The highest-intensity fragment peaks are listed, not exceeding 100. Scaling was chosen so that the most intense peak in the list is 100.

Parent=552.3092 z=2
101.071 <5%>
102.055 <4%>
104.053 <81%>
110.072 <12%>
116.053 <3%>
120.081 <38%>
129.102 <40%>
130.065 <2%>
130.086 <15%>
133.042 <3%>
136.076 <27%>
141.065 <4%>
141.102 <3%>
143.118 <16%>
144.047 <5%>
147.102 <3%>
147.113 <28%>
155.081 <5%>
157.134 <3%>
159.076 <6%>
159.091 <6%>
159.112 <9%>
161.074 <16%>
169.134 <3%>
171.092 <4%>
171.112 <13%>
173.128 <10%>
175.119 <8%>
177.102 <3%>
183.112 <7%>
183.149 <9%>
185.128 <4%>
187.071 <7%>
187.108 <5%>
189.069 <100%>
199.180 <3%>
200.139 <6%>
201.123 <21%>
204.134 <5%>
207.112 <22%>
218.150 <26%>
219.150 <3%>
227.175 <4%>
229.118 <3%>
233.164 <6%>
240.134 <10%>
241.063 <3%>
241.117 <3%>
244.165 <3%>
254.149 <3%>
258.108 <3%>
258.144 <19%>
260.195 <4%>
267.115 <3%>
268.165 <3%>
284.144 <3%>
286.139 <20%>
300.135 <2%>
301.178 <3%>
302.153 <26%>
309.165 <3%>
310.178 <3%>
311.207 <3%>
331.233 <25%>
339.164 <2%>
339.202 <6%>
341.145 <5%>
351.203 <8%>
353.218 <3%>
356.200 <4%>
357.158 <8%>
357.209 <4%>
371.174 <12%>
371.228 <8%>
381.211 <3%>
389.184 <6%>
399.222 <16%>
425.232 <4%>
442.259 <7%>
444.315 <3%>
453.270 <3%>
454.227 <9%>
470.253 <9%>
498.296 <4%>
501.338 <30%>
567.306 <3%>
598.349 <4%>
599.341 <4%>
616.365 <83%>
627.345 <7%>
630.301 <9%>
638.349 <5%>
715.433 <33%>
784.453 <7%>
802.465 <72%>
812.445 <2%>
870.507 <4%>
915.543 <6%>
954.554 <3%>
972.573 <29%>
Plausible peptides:
- MGIKHRFSK | almost certain
Mods: none; Chemical formula: C49H82N16O11S; Monoisotopic mass: 1102.6070 Da; Precursor error: -2.8 ppm; Matched intensity: 46%; Bond coverage: 6 of 8; From protein: Parathyroid hormone 2 receptor (LOC106586291, A0ABM3DYF8); Location: 12-20; Taxon: Salmo salar; Order not shown by the fragments: K4-H5, F7-S8
Fragment ions:
- Imm-M, 104.053
- Imm-H, 110.072
- Imm-F, 120.081
- y1-H2O+, 129.102
- y1-NH3+, 130.086
- internal-GI-CO, 143.118
- y1+, 147.113
- a2+, 161.074
- internal-GI, 171.112
- b2+, 189.069
- b4-NH3++, 207.112
- b3-H2O+, 284.144
- b3+, 302.153
- y3+, 381.211
- b8-H2O++, 470.253
- b5+, 567.306
- y6-H2O+, 784.453
- y6+, 802.465
- y7+, 915.543
- y8-H2O+, 954.554
- y8+, 972.573

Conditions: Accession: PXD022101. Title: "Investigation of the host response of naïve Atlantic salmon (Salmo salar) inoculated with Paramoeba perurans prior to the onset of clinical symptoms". organism=Salmo salar. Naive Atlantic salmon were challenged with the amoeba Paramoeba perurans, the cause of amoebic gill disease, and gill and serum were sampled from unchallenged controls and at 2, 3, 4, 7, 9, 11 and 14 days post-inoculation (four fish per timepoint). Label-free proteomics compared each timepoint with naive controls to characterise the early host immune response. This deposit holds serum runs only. The sample was digested using trypsin. Data were collected with HCD fragmentation on Q Exactive.